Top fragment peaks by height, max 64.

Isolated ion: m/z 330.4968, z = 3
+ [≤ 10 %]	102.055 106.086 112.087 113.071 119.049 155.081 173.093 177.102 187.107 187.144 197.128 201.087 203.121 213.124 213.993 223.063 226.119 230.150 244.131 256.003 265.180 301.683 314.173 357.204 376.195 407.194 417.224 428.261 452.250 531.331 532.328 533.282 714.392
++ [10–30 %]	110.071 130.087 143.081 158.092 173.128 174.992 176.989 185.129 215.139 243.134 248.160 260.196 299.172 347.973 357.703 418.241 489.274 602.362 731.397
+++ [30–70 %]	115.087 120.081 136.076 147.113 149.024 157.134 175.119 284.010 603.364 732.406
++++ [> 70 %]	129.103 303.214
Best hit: YKDMGFTK [high, 95%]
Modifications: none; Explained intensity: 24%; Bonds covered: 4 of 7; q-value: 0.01; Neutral mass: 988.469 Da; Residues the ladder does not order: Y1-D3, G5-F6
Annotated peaks:
* 147.113 = y1
* 248.160 = y2
* 452.250 = y4
* 407.194 = b3
* 129.103 = y1-H2O
* 130.087 = y1-NH3
* 230.150 = y2-H2O
* 120.081 = immonium F
* 136.076 = immonium Y

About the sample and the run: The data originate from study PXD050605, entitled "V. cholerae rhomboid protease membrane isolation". Sample from Vibrio cholerae O1 biovar El Tor str. N16961. Sample conditions: strain: N16961; material: membrane fraction; fraction: gel band 10. The protease here was trypsin. Acquired on Orbitrap Fusion Lumos.